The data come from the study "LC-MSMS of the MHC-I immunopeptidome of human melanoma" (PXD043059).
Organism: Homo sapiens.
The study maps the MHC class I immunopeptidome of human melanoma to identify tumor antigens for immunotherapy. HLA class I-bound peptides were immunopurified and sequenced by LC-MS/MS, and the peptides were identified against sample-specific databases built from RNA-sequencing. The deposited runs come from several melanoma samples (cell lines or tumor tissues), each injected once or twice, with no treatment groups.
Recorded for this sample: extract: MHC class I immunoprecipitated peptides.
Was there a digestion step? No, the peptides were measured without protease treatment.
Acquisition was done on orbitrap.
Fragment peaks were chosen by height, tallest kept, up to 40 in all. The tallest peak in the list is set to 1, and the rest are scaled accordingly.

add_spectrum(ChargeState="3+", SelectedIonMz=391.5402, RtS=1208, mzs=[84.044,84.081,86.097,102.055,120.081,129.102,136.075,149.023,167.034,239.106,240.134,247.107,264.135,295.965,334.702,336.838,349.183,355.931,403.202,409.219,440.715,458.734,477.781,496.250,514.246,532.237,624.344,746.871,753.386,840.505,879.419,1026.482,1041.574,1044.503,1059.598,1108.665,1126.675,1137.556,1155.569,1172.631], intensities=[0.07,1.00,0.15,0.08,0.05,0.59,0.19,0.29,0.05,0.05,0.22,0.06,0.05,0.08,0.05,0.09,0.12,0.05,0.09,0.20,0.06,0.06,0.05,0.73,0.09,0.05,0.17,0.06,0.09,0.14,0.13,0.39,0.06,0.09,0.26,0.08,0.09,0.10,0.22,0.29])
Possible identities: {"KQYEKSSRF": "confident, 99%"}
Chemical formula: C52H81N15O16
Mass error: +0.2 ppm
Share of listed intensity explained: 46%
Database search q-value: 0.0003
Protein: Luc7-like protein 3 (LUC7L3, O95232)
Location: 68-76
Neutral mass: 1171.599 Da
Order not fixed by the main ion series: S7-F9
Interpreted peaks: {"imm E-H2O": 84.044, "imm K-NH3": 84.081, "imm E": 102.055, "b2-H2O²⁺": 120.081, "imm Y": 136.075, "b2-NH3": 240.134, "y3": 409.219, "y7²⁺": 458.734, "y4": 496.250, "y8-NH3²⁺": 514.246, "b4-NH3": 532.237, "y5": 624.344, "y6": 753.386, "y8": 1044.503}